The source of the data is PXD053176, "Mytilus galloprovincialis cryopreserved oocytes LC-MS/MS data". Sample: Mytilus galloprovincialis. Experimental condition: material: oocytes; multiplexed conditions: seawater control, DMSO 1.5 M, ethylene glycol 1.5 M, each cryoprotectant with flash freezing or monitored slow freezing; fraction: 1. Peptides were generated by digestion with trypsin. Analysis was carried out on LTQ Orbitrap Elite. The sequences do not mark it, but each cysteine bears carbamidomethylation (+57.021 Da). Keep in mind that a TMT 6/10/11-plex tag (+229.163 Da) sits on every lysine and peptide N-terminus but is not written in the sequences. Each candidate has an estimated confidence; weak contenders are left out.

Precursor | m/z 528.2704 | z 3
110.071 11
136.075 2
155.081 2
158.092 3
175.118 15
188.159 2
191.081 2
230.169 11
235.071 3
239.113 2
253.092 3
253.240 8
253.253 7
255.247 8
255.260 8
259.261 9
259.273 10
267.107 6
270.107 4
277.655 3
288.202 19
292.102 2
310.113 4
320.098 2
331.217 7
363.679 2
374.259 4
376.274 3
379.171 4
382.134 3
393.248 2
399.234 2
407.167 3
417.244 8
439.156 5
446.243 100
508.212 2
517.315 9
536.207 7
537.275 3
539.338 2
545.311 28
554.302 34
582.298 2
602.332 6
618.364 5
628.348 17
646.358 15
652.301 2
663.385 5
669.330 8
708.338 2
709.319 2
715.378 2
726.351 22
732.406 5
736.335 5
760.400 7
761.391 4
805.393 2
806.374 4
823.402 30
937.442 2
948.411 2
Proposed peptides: {"TDVTNPGDHEIR": 0.99}
Modifications: only the fixed ones
Formula: C63[13C]4H108N19[15N]O24
Matched intensity: 80%
Taxon: Mytilus galloprovincialis
Observed mass: 1581.789 Da
Peaks accounted for: 446.243 b(2), 554.302 y(4), 823.402 y(7), 545.311 b(3), 726.351 y(6), 288.202 y(2), 628.348 b(4)-18, 175.118 y(1), 646.358 b(4), 110.071 immonium H, 230.169 intact tag, 517.315 a(3), 669.330 y(5), 417.244 y(3), 331.217 b(1), 760.400 b(5), 536.207 internal PGDHE, 267.107 internal HE, 618.364 a(4), 732.406 a(5), 439.156 internal GDHE, 270.107 internal PGD, 310.113 internal GDH, 806.374 y(7)-17, 158.092 y(1)-17, 537.275 y(4)-17, 253.092 internal DH, 277.655 y(4)^2, 382.134 internal DHE, 407.167 internal PGDH, 937.442 y(8), 155.081 internal PG, 708.338 y(6)-18, 363.679 y(6)^2, 239.113 internal HE-28, 709.319 y(6)-17, 805.393 y(7)-18, 652.301 y(5)-17, 399.234 y(3)-18